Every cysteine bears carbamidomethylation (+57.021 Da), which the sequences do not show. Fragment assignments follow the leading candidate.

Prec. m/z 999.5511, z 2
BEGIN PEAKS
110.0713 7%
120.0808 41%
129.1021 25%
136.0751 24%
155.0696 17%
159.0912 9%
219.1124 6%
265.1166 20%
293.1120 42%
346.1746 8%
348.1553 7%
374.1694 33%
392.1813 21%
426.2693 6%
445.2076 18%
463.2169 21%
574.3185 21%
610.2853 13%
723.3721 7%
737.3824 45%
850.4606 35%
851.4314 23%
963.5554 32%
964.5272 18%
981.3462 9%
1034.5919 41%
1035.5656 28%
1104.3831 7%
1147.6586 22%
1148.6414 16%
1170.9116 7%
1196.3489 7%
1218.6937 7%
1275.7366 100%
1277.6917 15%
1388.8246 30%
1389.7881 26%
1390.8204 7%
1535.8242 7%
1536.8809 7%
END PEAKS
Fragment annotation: {"574.3185": "y5", "737.3824": "y6", "850.4606": "y7", "963.5554": "y8", "1034.5919": "y9", "1147.6586": "y10", "1218.6937": "y11", "1275.7366": "y12", "1388.8246": "y13", "293.1120": "b2", "392.1813": "b3", "463.2169": "b4", "610.2853": "b5", "723.3721": "b6", "851.4314": "b8", "964.5272": "b9", "1035.5656": "b10", "1148.6414": "b11", "129.1021": "y1-H2O", "374.1694": "b3-H2O", "445.2076": "b4-H2O", "265.1166": "a2", "219.1124": "internal AF", "120.0808": "immonium F", "136.0751": "immonium Y"}
Rank 1: EYVAFLGALALIYNEALK
Confidence in the match: 0.99
Modifications: none
Precursor error: +0.1 ppm
Backbone bonds with an ion: 12 of 17
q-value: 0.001
Species: Mus musculus
Observed mass: 1997.088 Da
Order not fixed by the main ion series: E1-Y2, N14-K18

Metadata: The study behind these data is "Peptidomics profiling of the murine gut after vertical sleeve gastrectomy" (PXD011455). The biological source of the sample is Mus musculus. The peptides went into the measurement without being digested by a protease. Instrument: Q Exactive.